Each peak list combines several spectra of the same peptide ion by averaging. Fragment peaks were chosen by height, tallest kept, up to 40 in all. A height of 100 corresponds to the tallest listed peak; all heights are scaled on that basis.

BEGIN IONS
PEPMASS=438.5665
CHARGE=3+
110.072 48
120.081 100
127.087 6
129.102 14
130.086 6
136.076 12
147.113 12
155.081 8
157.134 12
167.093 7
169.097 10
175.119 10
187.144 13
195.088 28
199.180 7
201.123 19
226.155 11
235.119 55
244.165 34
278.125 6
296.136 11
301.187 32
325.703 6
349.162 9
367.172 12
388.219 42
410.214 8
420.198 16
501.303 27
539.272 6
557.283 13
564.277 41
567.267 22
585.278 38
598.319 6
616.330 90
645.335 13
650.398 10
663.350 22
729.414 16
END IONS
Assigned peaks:
imm. H	110.072
imm. F	120.081
internal GP-CO	127.087
y1-H2O	129.102
y1-NH3	130.086
y1	147.113
internal GP	155.081
a2	167.093
b2	195.088
internal LS	201.123
y2-H2O	226.155
y2	244.165
b3-H2O	278.125
b3	296.136
y3	301.187
b4-H2O	349.162
b4	367.172
y4	388.219
b5-H2O	420.198
y5	501.303
a6	557.283
b6-H2O	567.267
b6	585.278
y6-H2O	598.319
y6	616.330
y7	729.414
Candidate: GHTAAFIDLSGPK
Estimated probability: 99%
Mods: none
Calculated mass: 1312.6776 Da
Bonds covered: 10 of 12
Taxon: Escherichia coli
Residues whose order the peaks leave open: G1-H2, A5-F6

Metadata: Sample species: Escherichia coli. Peptides were fragmented with HCD.